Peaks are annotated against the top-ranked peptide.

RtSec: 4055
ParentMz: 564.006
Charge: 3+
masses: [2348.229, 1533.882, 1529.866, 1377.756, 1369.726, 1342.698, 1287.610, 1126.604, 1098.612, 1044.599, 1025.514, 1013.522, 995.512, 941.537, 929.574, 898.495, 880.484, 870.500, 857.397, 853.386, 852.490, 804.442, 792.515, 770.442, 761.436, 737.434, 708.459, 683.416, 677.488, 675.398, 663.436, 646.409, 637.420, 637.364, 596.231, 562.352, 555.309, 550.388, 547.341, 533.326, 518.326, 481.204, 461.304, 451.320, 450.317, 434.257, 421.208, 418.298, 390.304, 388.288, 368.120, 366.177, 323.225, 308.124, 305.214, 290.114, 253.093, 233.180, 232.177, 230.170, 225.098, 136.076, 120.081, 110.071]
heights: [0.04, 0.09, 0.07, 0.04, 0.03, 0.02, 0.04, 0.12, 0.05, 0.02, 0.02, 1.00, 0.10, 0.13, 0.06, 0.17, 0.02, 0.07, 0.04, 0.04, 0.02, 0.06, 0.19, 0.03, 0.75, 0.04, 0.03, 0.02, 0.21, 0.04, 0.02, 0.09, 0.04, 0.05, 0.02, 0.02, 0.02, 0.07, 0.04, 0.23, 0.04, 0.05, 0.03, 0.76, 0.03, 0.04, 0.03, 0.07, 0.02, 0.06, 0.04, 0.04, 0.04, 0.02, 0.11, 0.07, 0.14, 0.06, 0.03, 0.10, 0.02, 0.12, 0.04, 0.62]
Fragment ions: 451.320 -> y1+; 677.488 -> y3+; 792.515 -> y4+; 929.574 -> y5+; 1044.599 -> y6+; 418.298 -> b1+; 533.326 -> b2+; 646.409 -> b3+; 761.436 -> b4+; 898.495 -> b5+; 1013.522 -> b6+; 1126.604 -> b7+; 880.484 -> b5-H2O+; 995.512 -> b6-H2O+; 390.304 -> a1+; 870.500 -> a5+; 1098.612 -> a7+; 225.098 -> internal DH-CO; 253.093 -> internal DH; 366.177 -> internal LDH; 368.120 -> internal DHD; 481.204 -> internal DLDH; 110.071 -> imm H; 305.214 -> cleaved tag
Candidates:
1. (tmtpro)-IDLDHDLIK(tmtpro) (confident, 99%)
Molecular formula: C64[13C]14H130N14[15N]4O22
Matched intensity: 73%
Bond coverage: 8 of 8
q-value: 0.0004
Taxon: Rattus norvegicus
Residues whose order the peaks leave open: none

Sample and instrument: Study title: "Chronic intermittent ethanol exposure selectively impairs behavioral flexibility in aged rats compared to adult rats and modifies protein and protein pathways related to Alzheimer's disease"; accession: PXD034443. The sample material stems from Rattus norvegicus. Sample details: material: hippocampus; time: aged (70 weeks old at start); tmt mix: ethanol gavage and water gavage rats; fraction: 1. The proteins were cleaved with trypsin. Recorded on Q Exactive HF.